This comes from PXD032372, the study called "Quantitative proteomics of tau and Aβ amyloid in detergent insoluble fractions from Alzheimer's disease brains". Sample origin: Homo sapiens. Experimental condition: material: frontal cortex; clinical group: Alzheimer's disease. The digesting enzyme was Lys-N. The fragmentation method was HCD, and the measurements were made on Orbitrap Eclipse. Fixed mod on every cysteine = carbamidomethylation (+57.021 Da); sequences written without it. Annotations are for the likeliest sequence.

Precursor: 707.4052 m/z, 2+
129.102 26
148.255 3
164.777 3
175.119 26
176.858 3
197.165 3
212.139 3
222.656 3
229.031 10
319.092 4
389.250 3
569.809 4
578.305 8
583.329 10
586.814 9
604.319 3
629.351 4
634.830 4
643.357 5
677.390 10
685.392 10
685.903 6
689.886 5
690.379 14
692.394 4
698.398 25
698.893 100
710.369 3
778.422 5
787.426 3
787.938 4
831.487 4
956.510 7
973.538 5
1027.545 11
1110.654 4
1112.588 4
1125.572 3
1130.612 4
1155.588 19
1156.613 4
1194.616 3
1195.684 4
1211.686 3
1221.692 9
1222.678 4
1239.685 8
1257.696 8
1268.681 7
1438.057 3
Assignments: {"175.119": "y1 +R", "389.250": "y3 +IT", "583.329": "y5 +GH", "973.538": "y8 +SFR", "586.814": "y10++ +QA", "643.357": "y11++ +I", "831.487": "b7", "1239.685": "b11", "956.510": "y8-NH3", "1027.545": "y9-NH3", "1155.588": "y10-NH3", "578.305": "y10-NH3++", "1268.681": "y11-NH3", "1221.692": "b11-H2O", "1222.678": "b11-NH3", "698.398": "prec-H2O++", "698.893": "prec-NH3++"}
Peptide: KIQASFRGHITR - firm, 99%
Modified residues: none; Molecular formula: C62H104N22O16; Mass error: -3.0 ppm; Cleavages seen: 6 of 11; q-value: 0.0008; Measured neutral mass: 1412.796 Da; Residues the ladder does not order: Q3-A4, S5-R7, G8-H9, I10-T11